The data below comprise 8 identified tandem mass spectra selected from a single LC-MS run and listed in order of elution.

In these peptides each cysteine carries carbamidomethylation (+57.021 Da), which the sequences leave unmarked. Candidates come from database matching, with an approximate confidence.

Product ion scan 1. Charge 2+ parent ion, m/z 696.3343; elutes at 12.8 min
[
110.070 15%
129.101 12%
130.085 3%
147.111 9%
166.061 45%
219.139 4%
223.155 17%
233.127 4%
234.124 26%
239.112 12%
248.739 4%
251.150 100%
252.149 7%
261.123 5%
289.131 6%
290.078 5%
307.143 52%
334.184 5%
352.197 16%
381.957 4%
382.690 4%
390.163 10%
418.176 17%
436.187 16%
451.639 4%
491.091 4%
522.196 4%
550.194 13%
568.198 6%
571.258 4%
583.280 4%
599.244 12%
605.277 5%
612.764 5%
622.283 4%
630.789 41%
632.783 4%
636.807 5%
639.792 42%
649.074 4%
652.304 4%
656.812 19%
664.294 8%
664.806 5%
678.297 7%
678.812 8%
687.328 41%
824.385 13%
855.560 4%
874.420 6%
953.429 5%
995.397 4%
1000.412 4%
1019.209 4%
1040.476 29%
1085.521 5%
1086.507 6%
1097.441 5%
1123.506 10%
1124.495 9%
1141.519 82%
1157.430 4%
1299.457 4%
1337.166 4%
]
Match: IHTSEKPYECK
Chance of being right: 99%
Assigned peaks:
m/z 110.070: imm. H
m/z 129.101: y1-H2O
m/z 130.085: y1-NH3
m/z 147.111: y1
m/z 223.155: a2
m/z 233.127: internal-PY-CO
m/z 239.112: internal-HT
m/z 251.150: b2
m/z 261.123: internal-PY
m/z 289.131: y2-H2O
m/z 290.078: internal-EC
m/z 307.143: y2
m/z 334.184: b3-H2O
m/z 352.197: b3
m/z 390.163: internal-PYE
m/z 418.176: y3-H2O
m/z 436.187: y3
m/z 550.194: internal-PYEC
m/z 571.258: y9++
m/z 599.244: y4
m/z 630.789: y10-H2O++
m/z 639.792: y10++
m/z 678.297: y5-H2O
m/z 687.328: p-H2O++
m/z 824.385: y6
m/z 953.429: y7
m/z 1040.476: y8
m/z 1085.521: b9
m/z 1123.506: y9-H2O
m/z 1124.495: y9-NH3
m/z 1141.519: y9

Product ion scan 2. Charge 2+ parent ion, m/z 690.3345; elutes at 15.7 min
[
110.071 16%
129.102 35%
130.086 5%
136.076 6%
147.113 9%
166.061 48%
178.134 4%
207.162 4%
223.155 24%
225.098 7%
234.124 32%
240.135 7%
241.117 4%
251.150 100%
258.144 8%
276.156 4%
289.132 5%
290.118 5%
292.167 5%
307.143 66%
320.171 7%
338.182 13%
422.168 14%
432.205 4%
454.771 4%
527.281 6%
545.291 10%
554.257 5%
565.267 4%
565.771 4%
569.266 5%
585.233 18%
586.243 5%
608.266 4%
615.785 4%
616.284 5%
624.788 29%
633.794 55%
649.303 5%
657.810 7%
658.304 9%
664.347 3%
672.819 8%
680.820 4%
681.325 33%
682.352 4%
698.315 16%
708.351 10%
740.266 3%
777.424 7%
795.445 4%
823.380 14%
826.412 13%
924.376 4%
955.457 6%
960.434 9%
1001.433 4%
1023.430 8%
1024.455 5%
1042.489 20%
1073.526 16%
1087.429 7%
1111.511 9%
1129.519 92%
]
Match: IHSSEKLYDCK
Chance of being right: 99%
Assigned peaks:
m/z 110.071: imm. H
m/z 129.102: y1-H2O
m/z 130.086: y1-NH3
m/z 136.076: imm. Y
m/z 147.113: y1
m/z 223.155: a2
m/z 225.098: internal-HS
m/z 240.135: internal-EK-H2O
m/z 251.150: b2
m/z 258.144: internal-EK
m/z 289.132: y2-H2O
m/z 290.118: y2-NH3
m/z 307.143: y2
m/z 320.171: b3-H2O
m/z 338.182: b3
m/z 422.168: y3
m/z 554.257: b5
m/z 565.267: y9++
m/z 565.771: y9++ M+1
m/z 585.233: y4
m/z 624.788: y10-H2O++
m/z 633.794: y10++
m/z 664.347: b6-H2O
m/z 681.325: p-H2O++
m/z 682.352: b6
m/z 698.315: y5
m/z 777.424: b7-H2O
m/z 826.412: y6
m/z 955.457: y7
m/z 1042.489: y8
m/z 1073.526: b9
m/z 1111.511: y9-H2O
m/z 1129.519: y9

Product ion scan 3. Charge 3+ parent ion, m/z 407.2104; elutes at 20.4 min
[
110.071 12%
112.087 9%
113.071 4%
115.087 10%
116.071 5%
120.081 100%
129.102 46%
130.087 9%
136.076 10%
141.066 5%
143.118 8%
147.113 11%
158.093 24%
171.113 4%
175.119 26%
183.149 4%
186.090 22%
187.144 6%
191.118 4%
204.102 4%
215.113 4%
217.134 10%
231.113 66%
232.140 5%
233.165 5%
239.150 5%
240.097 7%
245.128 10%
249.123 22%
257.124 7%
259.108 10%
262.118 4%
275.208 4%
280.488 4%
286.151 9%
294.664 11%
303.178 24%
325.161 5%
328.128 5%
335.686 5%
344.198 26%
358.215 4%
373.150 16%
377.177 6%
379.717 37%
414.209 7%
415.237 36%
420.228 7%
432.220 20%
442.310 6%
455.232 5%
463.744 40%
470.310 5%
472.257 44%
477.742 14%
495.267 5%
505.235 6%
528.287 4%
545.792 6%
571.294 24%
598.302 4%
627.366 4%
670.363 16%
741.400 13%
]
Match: EFNAAVREAGR
Chance of being right: 99%
Assigned peaks:
m/z 112.087: imm. R-NH3
m/z 120.081: imm. F
m/z 143.118: internal-AV-CO
m/z 158.093: y1-NH3
m/z 171.113: internal-AV
m/z 175.119: y1
m/z 215.113: y2-NH3
m/z 232.140: y2
m/z 249.123: a2
m/z 257.124: internal-NAA
m/z 259.108: b2-H2O
m/z 262.118: internal-FN
m/z 286.151: y3-NH3
m/z 294.664: y5++
m/z 303.178: y3
m/z 335.686: y6-NH3++
m/z 344.198: y6++
m/z 373.150: b3-H2O
m/z 379.717: y7++
m/z 414.209: y4-H2O
m/z 415.237: y8++
m/z 432.220: y4
m/z 463.744: y9-NH3++
m/z 472.257: y9++
m/z 545.792: y10++
m/z 571.294: y5-NH3
m/z 670.363: y6-NH3
m/z 741.400: y7-NH3

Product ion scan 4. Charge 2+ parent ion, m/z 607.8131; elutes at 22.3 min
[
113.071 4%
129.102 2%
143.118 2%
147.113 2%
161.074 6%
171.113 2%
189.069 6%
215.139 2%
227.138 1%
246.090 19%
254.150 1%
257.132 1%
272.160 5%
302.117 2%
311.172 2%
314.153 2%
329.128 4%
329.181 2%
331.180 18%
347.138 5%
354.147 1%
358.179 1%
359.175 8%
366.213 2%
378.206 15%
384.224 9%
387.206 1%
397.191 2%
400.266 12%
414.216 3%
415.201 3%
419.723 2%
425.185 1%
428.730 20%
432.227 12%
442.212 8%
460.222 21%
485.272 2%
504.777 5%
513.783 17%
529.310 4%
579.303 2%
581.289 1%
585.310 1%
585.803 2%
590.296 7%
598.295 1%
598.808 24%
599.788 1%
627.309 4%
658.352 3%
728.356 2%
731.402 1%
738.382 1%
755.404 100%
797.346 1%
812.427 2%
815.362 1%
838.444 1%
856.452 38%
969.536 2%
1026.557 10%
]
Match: GMGLTPEEPRK
Chance of being right: 99%
Assigned peaks:
m/z 129.102: y1-H2O
m/z 143.118: internal-GL-CO
m/z 147.113: y1
m/z 161.074: a2
m/z 171.113: internal-GL
m/z 189.069: b2
m/z 215.139: internal-LT
m/z 246.090: b3
m/z 254.150: internal-GLT-H2O
m/z 272.160: internal-GLT
m/z 331.180: a4
m/z 359.175: b4
m/z 378.206: y6++
m/z 400.266: y3
m/z 419.723: y7-H2O++
m/z 428.730: y7++
m/z 432.227: a5
m/z 442.212: b5-H2O
m/z 460.222: b5
m/z 485.272: y8++
m/z 504.777: y9-H2O++
m/z 513.783: y9++
m/z 529.310: y4
m/z 579.303: y10++
m/z 598.808: p-H2O++
m/z 658.352: y5
m/z 738.382: y6-NH3
m/z 755.404: y6
m/z 797.346: b8-H2O
m/z 815.362: b8
m/z 838.444: y7-H2O
m/z 856.452: y7
m/z 969.536: y8
m/z 1026.557: y9

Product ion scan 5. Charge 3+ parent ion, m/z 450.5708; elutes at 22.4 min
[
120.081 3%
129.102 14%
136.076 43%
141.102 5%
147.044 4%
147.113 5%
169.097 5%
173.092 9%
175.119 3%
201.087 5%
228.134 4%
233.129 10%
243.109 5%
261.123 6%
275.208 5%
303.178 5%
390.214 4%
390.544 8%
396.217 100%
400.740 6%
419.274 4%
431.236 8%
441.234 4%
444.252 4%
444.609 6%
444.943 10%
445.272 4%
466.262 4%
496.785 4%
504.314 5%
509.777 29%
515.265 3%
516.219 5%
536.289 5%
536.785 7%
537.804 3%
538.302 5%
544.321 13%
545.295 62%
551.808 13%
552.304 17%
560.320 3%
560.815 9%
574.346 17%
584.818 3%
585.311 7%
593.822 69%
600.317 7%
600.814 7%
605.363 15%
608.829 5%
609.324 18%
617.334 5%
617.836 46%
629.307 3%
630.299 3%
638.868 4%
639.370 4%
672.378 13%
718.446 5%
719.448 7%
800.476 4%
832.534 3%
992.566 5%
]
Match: YPASMKQLQQR
Chance of being right: 99%
Assigned peaks:
m/z 136.076: imm. Y
m/z 141.102: internal-PA-CO
m/z 169.097: internal-PA
m/z 175.119: y1
m/z 233.129: a2
m/z 261.123: b2
m/z 303.178: y2
m/z 396.217: y10+++
m/z 400.740: y6++
m/z 431.236: y3
m/z 466.262: y7++
m/z 509.777: y8++
m/z 515.265: b9-H2O++
m/z 536.289: y9-H2O++
m/z 536.785: y9-NH3++
m/z 544.321: y4
m/z 545.295: y9++
m/z 584.818: y10-H2O++
m/z 585.311: y10-NH3++
m/z 593.822: y10++
m/z 672.378: y5
m/z 800.476: y6

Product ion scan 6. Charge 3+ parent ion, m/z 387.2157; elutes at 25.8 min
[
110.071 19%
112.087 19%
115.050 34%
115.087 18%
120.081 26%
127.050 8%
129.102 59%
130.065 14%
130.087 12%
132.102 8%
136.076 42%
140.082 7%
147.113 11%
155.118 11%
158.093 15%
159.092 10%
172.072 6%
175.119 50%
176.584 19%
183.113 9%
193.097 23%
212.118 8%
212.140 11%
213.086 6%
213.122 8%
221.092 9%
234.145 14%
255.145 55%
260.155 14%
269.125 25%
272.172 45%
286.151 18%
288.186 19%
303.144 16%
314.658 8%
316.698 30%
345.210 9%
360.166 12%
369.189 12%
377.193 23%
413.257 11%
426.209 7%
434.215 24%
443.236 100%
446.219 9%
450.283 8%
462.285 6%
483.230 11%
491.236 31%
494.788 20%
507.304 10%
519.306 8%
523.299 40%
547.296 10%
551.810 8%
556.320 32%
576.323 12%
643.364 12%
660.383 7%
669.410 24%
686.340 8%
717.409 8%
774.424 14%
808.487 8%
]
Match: GGGYRLLGNPR
Chance of being right: 99%
Assigned peaks:
m/z 112.087: imm. R-NH3
m/z 115.050: b2
m/z 136.076: imm. Y
m/z 158.093: y1-NH3
m/z 172.072: b3
m/z 175.119: y1
m/z 193.097: internal-GY-CO
m/z 221.092: internal-GY
m/z 255.145: y2-NH3
m/z 269.125: internal-GNP
m/z 272.172: y2
m/z 369.189: y3-NH3
m/z 377.193: internal-GYR
m/z 413.257: y7++
m/z 426.209: y4-NH3
m/z 434.215: internal-GGYR
m/z 443.236: y4
m/z 491.236: b5
m/z 494.788: y8++
m/z 523.299: y9++
m/z 551.810: y10++
m/z 556.320: y5
m/z 669.410: y6
m/z 717.409: b7
m/z 774.424: b8
m/z 808.487: y7-NH3

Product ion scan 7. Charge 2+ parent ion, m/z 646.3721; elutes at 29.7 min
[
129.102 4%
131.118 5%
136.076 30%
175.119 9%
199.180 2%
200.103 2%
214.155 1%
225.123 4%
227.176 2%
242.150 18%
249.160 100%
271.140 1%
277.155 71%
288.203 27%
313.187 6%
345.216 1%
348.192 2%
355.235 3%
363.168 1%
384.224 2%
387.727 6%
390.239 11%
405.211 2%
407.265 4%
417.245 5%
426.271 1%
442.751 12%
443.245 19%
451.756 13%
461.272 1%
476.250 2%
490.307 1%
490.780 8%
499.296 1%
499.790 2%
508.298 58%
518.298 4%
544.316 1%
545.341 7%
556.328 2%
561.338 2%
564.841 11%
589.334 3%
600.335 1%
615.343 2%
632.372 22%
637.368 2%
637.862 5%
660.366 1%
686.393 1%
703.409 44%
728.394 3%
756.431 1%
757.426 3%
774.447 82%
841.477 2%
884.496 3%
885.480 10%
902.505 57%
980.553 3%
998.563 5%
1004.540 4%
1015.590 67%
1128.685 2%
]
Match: YILQAASKEIR
Chance of being right: 99%
Assigned peaks:
m/z 136.076: imm. Y
m/z 175.119: y1
m/z 199.180: internal-IL-CO
m/z 200.103: internal-QA
m/z 214.155: internal-LQ-CO
m/z 227.176: internal-IL
m/z 242.150: internal-LQ
m/z 249.160: a2
m/z 271.140: internal-QAA
m/z 277.155: b2
m/z 288.203: y2
m/z 313.187: internal-LQA
m/z 355.235: internal-ILQ
m/z 384.224: internal-LQAA
m/z 387.727: y7++
m/z 390.239: b3
m/z 417.245: y3
m/z 426.271: internal-ILQA
m/z 442.751: y8-H2O++
m/z 443.245: y8-NH3++
m/z 451.756: y8++
m/z 499.296: y9-H2O++
m/z 499.790: y9-NH3++
m/z 508.298: y9++
m/z 518.298: b4
m/z 545.341: y4
m/z 556.328: y10-NH3++
m/z 561.338: a5
m/z 564.841: y10++
m/z 589.334: b5
m/z 615.343: y5-NH3
m/z 632.372: y5
m/z 637.368: p-H2O++
m/z 637.862: p-NH3++
m/z 660.366: b6
m/z 703.409: y6
m/z 756.431: y7-H2O
m/z 757.426: y7-NH3
m/z 774.447: y7
m/z 884.496: y8-H2O
m/z 885.480: y8-NH3
m/z 902.505: y8
m/z 998.563: y9-NH3
m/z 1004.540: b9
m/z 1015.590: y9

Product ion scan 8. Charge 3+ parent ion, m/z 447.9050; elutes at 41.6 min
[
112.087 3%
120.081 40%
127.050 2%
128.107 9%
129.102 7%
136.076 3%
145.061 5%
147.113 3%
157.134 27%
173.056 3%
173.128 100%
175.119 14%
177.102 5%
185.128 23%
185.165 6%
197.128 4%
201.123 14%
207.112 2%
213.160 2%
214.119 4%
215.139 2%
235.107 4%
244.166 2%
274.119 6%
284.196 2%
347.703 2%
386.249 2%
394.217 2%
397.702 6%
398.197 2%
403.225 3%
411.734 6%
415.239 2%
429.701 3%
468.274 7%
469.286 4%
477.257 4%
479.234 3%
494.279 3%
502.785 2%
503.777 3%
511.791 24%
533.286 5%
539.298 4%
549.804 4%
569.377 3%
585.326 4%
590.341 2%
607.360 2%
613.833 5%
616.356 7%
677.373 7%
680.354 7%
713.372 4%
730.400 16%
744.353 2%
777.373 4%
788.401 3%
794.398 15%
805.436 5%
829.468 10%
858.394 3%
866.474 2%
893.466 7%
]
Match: DGFSLQSLYRR
Chance of being right: 90%
Assigned peaks:
m/z 112.087: imm. R-NH3
m/z 120.081: imm. F
m/z 136.076: imm. Y
m/z 145.061: a2
m/z 173.056: b2
m/z 175.119: y1
m/z 347.703: y5++
m/z 403.225: y6-NH3++
m/z 411.734: y6++
m/z 468.274: y7++
m/z 477.257: y3-NH3
m/z 494.279: y3
m/z 502.785: y8-H2O++
m/z 511.791: y8++
m/z 585.326: y9++
m/z 590.341: y4-NH3
m/z 607.360: y4
m/z 613.833: y10++
m/z 677.373: y5-NH3
m/z 805.436: y6-NH3

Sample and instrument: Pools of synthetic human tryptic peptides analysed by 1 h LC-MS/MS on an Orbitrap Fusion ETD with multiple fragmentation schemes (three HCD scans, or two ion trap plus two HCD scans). Experimental condition: run type: standard. Fragmentation was done with HCD. These are synthetic peptides, not a digest.